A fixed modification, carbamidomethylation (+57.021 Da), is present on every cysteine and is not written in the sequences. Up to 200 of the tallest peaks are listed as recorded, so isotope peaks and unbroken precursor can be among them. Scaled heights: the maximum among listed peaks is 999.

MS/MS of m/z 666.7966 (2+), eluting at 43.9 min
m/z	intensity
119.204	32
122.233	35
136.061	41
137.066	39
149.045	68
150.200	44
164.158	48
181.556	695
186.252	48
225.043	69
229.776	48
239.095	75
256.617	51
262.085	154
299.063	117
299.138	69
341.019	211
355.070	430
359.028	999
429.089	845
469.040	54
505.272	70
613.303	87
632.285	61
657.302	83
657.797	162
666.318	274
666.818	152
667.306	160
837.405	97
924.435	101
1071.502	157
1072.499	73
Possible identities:
1. NM(ox)FSSSGTSVSGR | 90%
Formula: C52H85N17O22S
Calculated mass: 1331.5776 Da
Precursor error: +0.8 ppm
Bonds covered: 4 of 12
From protein: Nuclear pore complex protein Nup153 (Nup153, E9Q3G8)
Organism: Mus musculus
Order not fixed by the main ion series: N1-M2, S5-T8, S9-R13
Fragment matches: 505.272 is y5, 837.405 is y9, 924.435 is y10, 1071.502 is y11, 262.085 is b2, 1072.499 is y11 M+1

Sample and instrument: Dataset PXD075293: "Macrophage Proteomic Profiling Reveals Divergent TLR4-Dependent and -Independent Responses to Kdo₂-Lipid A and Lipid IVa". organism=Mus musculus. Immortalized mouse bone-marrow-derived macrophages were stimulated with hexa-acylated Kdo2-lipid A or tetra-acylated lipid IVa extracellularly, by transfection, or by Pam3CSK4 priming followed by transfection (non-canonical inflammasome stimulation), and profiled by label-free proteomics. These runs are a pilot comparing acyloxyacyl hydrolase (AOAH) knockout and wild-type macrophages under double stimulation with Kdo2-lipid A. Conditions of this sample: strain: immortalized bone-marrow-derived macrophages (iBMDM); material: cells; genotype: wild type; treatment: Pam3CSK4 priming then transfected Kdo2-lipid A (double stimulation); time: 6 h priming then 24 h transfection. Protein cleavage by trypsin. Acquisition details: instrument LTQ Orbitrap Elite, fragmentation HCD.